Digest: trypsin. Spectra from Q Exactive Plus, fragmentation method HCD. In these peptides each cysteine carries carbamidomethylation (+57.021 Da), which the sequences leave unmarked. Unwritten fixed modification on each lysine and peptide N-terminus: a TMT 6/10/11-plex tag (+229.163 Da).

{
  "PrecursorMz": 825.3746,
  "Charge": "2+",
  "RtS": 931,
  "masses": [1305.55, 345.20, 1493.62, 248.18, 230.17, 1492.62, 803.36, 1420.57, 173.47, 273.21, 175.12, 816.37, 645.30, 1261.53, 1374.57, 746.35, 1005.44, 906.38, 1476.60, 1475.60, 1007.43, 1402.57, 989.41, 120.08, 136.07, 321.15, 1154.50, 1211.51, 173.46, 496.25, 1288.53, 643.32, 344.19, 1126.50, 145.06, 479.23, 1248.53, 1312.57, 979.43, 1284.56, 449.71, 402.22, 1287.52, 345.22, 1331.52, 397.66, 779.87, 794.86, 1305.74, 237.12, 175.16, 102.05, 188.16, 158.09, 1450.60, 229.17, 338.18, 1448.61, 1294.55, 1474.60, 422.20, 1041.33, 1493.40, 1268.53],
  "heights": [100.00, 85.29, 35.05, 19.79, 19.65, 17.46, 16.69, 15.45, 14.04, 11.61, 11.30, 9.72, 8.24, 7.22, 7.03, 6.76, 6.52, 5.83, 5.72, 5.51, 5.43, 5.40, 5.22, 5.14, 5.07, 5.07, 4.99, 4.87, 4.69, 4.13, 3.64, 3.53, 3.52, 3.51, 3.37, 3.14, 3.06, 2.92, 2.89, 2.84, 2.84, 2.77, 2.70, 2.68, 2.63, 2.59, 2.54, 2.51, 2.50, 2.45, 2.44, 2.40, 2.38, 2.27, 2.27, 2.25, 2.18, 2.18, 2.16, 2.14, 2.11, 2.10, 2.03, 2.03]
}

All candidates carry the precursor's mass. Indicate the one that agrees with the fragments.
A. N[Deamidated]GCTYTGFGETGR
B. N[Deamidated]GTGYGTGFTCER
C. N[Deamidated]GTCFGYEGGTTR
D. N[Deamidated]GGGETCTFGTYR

Candidate D.

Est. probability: 99%
Fragment matches: 102.05 -> imm. E, 120.08 -> imm. F, 136.07 -> imm. Y, 158.09 -> y1-NH3, 175.12 -> y1, 230.17 -> tag ion, 321.15 -> y2-NH3, 338.18 -> y2, 345.20 -> b1, 402.22 -> b2, 422.20 -> y3-NH3, 479.23 -> y4-NH3, 496.25 -> y4, 643.32 -> y5, 645.30 -> b5, 746.35 -> b6, 816.37 -> parent-H2O++, 906.38 -> b7, 979.43 -> a8, 989.41 -> b8-H2O, 1005.44 -> y8, 1007.43 -> b8, 1126.50 -> a9, 1154.50 -> b9, 1211.51 -> b10, 1248.53 -> y11, 1284.56 -> a11, 1288.53 -> y12-NH3, 1294.55 -> b11-H2O, 1305.55 -> y12, 1312.57 -> b11